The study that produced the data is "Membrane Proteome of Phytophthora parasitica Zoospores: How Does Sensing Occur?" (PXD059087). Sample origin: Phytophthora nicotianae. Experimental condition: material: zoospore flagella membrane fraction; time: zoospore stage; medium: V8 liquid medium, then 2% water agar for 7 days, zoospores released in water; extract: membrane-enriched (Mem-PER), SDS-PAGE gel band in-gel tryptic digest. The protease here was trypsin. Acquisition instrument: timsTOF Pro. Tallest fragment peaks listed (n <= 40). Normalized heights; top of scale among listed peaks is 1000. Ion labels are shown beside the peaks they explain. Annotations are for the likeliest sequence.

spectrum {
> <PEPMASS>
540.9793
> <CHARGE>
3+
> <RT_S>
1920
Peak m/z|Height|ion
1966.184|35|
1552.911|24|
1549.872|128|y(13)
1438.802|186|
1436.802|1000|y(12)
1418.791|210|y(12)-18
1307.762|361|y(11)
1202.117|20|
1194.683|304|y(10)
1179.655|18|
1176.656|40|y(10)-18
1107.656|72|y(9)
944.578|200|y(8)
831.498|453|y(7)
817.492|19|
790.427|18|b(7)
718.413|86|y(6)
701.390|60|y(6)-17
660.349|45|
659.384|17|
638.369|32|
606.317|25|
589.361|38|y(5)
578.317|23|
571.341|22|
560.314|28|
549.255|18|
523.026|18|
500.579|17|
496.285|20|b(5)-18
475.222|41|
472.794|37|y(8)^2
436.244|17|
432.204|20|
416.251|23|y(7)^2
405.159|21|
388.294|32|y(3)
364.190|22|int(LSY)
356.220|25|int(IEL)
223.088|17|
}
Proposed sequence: AIELSYILESNIKK
Posterior probability: 99%
Elemental formula: C74H125N17O23 | Calculated monoisotopic mass: 1619.9134 Da | Precursor mass error: +1.6 ppm | Matched intensity: 83% | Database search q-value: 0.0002 | From protein: ATP synthase subunit alpha (atp1, A0A222AK68) | Location: 2-15 | Protein's organism: Phytophthora nicotianae